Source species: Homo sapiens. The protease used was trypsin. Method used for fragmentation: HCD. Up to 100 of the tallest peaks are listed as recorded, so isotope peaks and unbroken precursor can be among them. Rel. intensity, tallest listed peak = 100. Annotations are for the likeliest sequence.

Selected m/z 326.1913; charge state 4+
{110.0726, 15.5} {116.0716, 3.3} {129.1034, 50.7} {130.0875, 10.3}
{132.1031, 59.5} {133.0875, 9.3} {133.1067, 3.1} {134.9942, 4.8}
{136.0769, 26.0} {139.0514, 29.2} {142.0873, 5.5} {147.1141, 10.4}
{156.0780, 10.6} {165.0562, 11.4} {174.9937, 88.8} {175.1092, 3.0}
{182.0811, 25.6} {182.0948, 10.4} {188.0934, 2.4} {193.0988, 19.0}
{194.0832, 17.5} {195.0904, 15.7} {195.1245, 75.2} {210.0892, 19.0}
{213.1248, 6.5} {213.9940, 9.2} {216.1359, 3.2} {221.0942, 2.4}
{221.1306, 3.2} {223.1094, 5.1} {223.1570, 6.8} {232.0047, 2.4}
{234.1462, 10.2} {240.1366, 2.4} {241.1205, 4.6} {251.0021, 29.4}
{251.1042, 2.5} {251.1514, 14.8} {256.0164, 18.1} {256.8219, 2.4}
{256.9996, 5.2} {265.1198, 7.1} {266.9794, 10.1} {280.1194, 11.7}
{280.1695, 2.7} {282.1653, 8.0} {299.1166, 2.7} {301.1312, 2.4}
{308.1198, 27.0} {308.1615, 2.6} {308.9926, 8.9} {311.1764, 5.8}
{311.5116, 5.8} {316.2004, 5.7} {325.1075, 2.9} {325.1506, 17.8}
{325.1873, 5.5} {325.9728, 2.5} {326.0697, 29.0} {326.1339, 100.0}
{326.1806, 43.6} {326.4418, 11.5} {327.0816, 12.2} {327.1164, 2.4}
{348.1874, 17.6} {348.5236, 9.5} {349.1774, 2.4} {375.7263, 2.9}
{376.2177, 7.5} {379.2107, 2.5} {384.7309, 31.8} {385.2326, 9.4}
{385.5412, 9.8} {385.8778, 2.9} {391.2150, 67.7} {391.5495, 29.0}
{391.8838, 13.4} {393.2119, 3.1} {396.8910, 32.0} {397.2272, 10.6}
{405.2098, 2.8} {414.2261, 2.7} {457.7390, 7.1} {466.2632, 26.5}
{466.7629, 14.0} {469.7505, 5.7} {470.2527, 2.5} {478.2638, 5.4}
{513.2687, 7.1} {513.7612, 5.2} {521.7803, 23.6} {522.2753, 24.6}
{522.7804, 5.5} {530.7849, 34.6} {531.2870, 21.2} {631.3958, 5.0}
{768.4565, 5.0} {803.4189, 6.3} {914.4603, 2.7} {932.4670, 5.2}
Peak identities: 147.1141 (y1 +K), 234.1462 (y2 +S), 631.3958 (y5 +RLQ), 316.2004 (y5^2), 768.4565 (y6 +H), 384.7309 (y6^2), 256.8219 (y6^3), 466.2632 (y7^2 +Y), 311.1764 (y7^3), 530.7849 (y8^2 +E), 396.8910 (y9^3 +K), 129.1034 (y1-H2O), 130.0875 (y1-NH3), 216.1359 (y2-H2O), 375.7263 (y6-H2O^2), 376.2177 (y6-NH3^2), 521.7803 (y8-H2O^2), 522.2753 (y8-NH3^2), 110.0726 (Imm-H), 136.0769 (Imm-Y), 311.5116 (y7^3 13C), 385.2326 (y6^2 13C), 397.2272 (y9^3 13C), 466.7629 (y7^2 13C), 522.7804 (y8-NH3^2 13C), 531.2870 (y8^2 13C)
Interpretation: LKEYHRLQSK (prob. 99%)
Modified residues: none
Calculated monoisotopic mass: 1300.7252 Da
Explained intensity: 28%
Cleavages seen: 7 of 9
Organism: Homo sapiens